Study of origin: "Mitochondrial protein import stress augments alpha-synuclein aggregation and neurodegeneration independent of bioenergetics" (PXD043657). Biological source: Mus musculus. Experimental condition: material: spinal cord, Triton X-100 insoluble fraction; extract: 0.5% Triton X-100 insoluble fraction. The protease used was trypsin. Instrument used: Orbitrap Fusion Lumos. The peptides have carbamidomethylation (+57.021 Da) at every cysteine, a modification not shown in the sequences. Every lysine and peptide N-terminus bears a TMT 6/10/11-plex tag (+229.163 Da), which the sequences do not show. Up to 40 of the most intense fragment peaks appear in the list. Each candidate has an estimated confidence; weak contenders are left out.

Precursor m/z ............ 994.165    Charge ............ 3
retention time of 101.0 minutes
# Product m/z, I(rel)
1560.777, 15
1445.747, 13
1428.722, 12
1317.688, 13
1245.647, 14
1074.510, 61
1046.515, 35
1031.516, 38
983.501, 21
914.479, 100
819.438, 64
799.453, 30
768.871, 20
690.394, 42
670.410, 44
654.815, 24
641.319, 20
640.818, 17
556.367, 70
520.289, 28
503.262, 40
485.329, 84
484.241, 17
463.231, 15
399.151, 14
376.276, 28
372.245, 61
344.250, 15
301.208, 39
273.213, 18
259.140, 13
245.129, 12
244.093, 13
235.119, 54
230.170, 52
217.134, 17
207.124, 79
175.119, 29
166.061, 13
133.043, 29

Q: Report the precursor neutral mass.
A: By the relation M = (m/z − 1.00728) × 3, M is 2979.473 Da.

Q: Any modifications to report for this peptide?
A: None.

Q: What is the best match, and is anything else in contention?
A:
1) AALANEDCPHIDQALTPDEGLPFTR 99%

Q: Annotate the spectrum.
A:
m/z 133.04: Imm-C(cam)
m/z 175.12: y1
m/z 207.12: int(PH-28)
m/z 217.13: int(PF-28)
m/z 230.17: whole tag
m/z 235.12: int(PH)
m/z 244.09: int(NE)
m/z 245.13: int(PF)
m/z 259.14: y2-17
m/z 273.21: a1
m/z 301.21: b1
m/z 344.25: a2
m/z 372.25: b2
m/z 399.15: int(PDEG)
m/z 463.23: int(PHID)
m/z 485.33: b3
m/z 503.26: y4-17
m/z 520.29: y4
m/z 556.37: b4
m/z 654.82: b10^2
m/z 670.41: b5
m/z 690.39: y6
m/z 768.87: b12^2
m/z 799.45: b6
m/z 819.44: y7
m/z 914.48: b7
m/z 1031.52: y9
m/z 1046.52: a8
m/z 1074.51: b8
m/z 1245.65: y11

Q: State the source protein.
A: Isoform 2 of Voltage-gated potassium channel KCNC1 (Kcnc1, P15388-3), residues 512 to 536.

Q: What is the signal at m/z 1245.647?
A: The peak at m/z 1245.647 is y11: the last 11 residues (LTPDEGLPFTR), charge 1+.